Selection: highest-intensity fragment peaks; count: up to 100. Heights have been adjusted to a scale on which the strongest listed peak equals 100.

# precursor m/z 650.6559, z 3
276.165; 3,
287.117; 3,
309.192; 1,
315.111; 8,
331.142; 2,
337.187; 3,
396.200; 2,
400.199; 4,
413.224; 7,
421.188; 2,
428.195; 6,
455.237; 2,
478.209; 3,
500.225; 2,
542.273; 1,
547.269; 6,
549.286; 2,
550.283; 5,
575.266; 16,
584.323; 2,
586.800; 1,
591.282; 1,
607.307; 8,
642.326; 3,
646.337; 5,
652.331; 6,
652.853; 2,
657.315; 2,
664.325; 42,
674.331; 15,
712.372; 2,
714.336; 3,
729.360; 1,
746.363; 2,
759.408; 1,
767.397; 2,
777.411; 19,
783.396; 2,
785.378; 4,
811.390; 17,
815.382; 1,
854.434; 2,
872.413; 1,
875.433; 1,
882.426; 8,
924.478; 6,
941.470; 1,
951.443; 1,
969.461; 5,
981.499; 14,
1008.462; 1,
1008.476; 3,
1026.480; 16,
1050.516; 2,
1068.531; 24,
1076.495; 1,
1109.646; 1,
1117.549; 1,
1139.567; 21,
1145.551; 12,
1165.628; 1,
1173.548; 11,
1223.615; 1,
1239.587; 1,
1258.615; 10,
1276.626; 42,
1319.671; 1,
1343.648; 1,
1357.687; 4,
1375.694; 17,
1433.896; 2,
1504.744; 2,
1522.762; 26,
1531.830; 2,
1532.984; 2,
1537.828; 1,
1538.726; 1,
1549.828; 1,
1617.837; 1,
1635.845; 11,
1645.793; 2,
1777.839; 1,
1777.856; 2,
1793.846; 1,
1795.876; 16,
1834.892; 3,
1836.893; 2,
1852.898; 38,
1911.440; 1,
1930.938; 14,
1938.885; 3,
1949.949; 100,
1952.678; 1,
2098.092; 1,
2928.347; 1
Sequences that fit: {"PGC[+57.0215]IFVHASGFIGGHHTR": "secure, 99%"}
Mods: carbamidomethylation on C3
Chemical formula: C87H128N28O22S
Precursor mass error: -1.0 ppm
Cleavages seen: 16 of 17
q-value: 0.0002
Protein's organism: Mus musculus
Specificity: one end was not made by the enzyme
What each peak is: 276.165 y2, 287.117 a3, 315.111 b3, 331.142 internal GC[+57.0215]I, 396.200 y3-17, 400.199 a4, 413.224 y3, 421.188 internal C[+57.0215]IF, 428.195 b4, 455.237 internal FVHA, 478.209 internal GC[+57.0215]IF, 547.269 a5, 550.283 y4, 575.266 b5, 607.307 y5, 646.337 a6, 664.325 y6, 674.331 b6, 777.411 y7, 783.396 a7, 811.390 b7, 854.434 a8, 882.426 b8, 924.478 y8, 941.470 a9, 951.443 b9-18, 969.461 b9, 981.499 y9, 1008.476 b10-18, 1026.480 b10, 1050.516 y10-18, 1068.531 y10, 1139.567 y11, 1145.551 a11, 1173.548 b11, 1258.615 y12-18, 1276.626 y12, 1343.648 b13, 1357.687 y13-18, 1375.694 y13, 1504.744 y14-18, 1522.762 y14, 1617.837 y15-18, 1635.845 y15, 1777.856 y16-18, 1795.876 y16, 1834.892 y17-18, 1852.898 y17, 1949.949 p

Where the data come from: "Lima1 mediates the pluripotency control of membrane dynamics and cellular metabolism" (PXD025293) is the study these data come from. Source species: Mus musculus. Sample conditions: treatment: proximity-dependent biotinylation of Lima1 interactors; extract: anti-biotin antibody enrichment of biotinylated peptides. Proteins were proteolysed with trypsin. MS/MS acquired on timsTOF Pro. Fragment peaks have been charge-reduced to 1+ wherever their charge could be determined.